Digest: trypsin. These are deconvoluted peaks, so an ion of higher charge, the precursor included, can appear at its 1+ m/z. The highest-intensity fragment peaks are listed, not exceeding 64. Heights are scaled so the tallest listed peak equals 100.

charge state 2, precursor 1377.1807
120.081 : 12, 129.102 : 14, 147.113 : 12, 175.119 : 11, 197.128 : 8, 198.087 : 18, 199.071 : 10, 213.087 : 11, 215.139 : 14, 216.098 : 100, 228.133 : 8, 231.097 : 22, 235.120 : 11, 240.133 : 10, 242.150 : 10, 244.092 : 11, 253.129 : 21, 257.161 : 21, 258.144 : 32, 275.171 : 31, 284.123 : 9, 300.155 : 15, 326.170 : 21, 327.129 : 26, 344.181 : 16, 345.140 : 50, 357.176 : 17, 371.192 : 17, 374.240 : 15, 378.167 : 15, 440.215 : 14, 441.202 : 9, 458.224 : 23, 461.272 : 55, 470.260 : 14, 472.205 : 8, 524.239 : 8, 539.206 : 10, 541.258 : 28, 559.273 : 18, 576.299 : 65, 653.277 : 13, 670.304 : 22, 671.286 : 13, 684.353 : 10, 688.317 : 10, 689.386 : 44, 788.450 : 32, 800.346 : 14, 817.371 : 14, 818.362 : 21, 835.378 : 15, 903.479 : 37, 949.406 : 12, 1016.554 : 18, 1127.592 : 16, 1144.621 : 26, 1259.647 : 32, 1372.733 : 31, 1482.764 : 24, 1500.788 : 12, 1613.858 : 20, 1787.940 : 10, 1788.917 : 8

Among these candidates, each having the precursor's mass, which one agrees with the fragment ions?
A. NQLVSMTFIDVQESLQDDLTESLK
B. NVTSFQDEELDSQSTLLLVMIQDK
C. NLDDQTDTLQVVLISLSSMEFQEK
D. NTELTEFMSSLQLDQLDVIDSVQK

Select D (NTELTEFMSSLQLDQLDVIDSVQK). A count of matched b and y ions gives 1 for A, 1 for B, 2 for C and 20 for D.

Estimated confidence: very high
Fragment matches:
mz,ion
120.081,immonium F
129.102,y1-18
147.113,y1
197.128,internal LT-18
198.087,b2-18
199.071,b2-17
213.087,internal TE-18
215.139,internal LT
216.098,b2
228.133,internal VQ
231.097,internal TE
242.150,internal LQ
244.092,internal DQ
257.161,y2-18
258.144,y2-17
275.171,y2
326.170,internal TEL-18
327.129,b3-18
344.181,internal TEL
345.140,b3
357.176,internal QLD
374.240,y3
378.167,internal TEF
440.215,b4-18
441.202,b4-17
458.224,b4
461.272,y4
470.260,internal LQLD
472.205,internal DQLD
541.258,b5-18
559.273,b5
576.299,y5
670.304,b6-18
671.286,b6-17
688.317,b6
689.386,y6
788.450,y7
817.371,b7-18
818.362,b7-17
835.378,b7
903.479,y8
1016.554,y9
1127.592,y10-17
1144.621,y10
1259.647,y11
1372.733,y12
1500.788,y13
1787.940,y16